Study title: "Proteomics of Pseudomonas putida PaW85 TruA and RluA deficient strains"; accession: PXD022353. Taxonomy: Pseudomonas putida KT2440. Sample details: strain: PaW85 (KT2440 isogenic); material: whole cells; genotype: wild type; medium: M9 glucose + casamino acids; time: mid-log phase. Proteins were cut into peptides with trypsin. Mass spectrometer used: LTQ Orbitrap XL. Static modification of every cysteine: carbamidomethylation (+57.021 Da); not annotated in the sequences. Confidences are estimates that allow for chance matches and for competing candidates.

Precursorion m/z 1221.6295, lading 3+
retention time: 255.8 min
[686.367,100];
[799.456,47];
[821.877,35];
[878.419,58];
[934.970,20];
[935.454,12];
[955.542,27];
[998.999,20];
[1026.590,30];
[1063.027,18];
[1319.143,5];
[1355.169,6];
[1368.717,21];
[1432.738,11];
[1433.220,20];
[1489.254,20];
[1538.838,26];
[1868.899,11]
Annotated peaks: 686.367 y6 | 878.419 b15(2+) | 799.456 y7 | 821.877 b14(2+) | 1026.590 y10 | 955.542 y9 | 1538.838 y15 | 1368.717 y13 | 934.970 b16(2+) | 1489.254 b27(2+) | 998.999 b17(2+) | 1063.027 b18(2+) | 1868.899 b16 | 1432.738 b26(2+) | 1319.143 b23(2+)
Peptide candidates:
* HLEQQHQALANDEQLLQQGLNDLAGVLPEEALK (prob. 0.90)
Mass error: -0.9 ppm
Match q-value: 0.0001
Taxon: Pseudomonas putida
Neutral mass: 3661.867 Da